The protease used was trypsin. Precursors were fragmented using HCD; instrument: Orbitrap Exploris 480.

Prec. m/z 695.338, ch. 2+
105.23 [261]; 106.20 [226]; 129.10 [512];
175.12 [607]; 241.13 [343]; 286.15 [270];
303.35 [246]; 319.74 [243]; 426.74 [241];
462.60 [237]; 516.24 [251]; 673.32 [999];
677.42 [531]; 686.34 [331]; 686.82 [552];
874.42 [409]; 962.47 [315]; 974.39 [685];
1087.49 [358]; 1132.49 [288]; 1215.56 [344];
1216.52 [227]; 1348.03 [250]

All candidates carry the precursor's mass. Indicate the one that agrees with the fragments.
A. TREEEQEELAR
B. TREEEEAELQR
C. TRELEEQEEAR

B, sequence TREEEEAELQR. b and y ions matched: 5 for A, 7 for B and 3 for C.

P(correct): 0.99
Fragment ions: 974.39 b8 | 175.12 y1 | 686.82 prec-NH3²⁺ | 874.42 y7 | 1087.49 b9 | 1215.56 b10 | 241.13 b2-NH3 | 686.34 prec-H2O²⁺ | 1132.49 y9 | 286.15 y2-NH3 | 516.24 b4